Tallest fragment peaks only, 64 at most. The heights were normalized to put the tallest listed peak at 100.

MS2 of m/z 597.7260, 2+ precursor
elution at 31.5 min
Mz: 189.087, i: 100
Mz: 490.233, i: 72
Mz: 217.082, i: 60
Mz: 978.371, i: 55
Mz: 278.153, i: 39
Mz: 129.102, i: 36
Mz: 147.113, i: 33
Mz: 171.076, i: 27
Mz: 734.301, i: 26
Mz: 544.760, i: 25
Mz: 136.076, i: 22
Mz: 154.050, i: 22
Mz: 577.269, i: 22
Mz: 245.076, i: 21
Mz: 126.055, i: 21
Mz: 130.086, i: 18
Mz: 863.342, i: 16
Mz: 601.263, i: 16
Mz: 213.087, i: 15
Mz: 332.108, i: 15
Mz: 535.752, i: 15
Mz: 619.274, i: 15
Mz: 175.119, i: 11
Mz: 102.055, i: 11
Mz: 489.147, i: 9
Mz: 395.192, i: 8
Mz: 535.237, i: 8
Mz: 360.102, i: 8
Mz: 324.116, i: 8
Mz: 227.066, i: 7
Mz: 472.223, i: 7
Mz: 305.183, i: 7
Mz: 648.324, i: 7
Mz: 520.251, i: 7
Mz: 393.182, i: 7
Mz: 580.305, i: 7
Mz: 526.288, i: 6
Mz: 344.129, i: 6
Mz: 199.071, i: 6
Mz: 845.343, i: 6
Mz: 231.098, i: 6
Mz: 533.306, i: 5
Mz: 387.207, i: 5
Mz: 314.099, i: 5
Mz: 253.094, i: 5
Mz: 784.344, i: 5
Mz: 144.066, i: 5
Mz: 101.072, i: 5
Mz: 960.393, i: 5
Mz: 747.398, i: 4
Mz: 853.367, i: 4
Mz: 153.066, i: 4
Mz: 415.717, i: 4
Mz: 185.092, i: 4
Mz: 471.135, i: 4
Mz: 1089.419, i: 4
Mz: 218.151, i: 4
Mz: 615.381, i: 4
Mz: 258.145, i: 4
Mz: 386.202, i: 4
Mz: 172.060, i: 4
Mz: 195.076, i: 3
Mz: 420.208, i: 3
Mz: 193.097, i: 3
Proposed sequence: SEDEDEPDMK [99%]
Modifications: none; Chemical formula: C46H71N11O24S; Calculated monoisotopic mass: 1193.4394 Da; Precursor error: -1.6 ppm; Intensity explained: 65%; Bond coverage: 8 of 9; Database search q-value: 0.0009; Precursor neutral mass: 1193.437 Da; Order taken from the database: S1-E2
Assigned peaks: 147.113 -> y(1) | 278.153 -> y(2) | 393.182 -> y(3) | 490.233 -> y(4) | 619.274 -> y(5) | 734.301 -> y(6) | 863.342 -> y(7) | 978.371 -> y(8) | 217.082 -> b(2) | 332.108 -> b(3) | 129.102 -> y(1)-H2O | 130.086 -> y(1)-NH3 | 472.223 -> y(4)-H2O | 601.263 -> y(5)-H2O | 199.071 -> b(2)-H2O | 314.099 -> b(3)-H2O | 189.087 -> a(2) | 185.092 -> PD-CO internal | 213.087 -> PD internal | 227.066 -> ED-H2O internal | 245.076 -> ED internal | 344.129 -> PDM internal | 360.102 -> DED internal | 489.147 -> EDED internal | 102.055 -> immonium E

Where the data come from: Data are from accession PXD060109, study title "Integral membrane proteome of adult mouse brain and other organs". Source species: Mus musculus. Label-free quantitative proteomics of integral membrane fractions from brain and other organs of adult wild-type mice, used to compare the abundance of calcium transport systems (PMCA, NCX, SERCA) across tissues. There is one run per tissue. Recorded for this sample: genotype: wild type; material: skeletal muscle; extract: integral membrane fraction (carbonate-extracted); time: adult. Digestion protease: trypsin.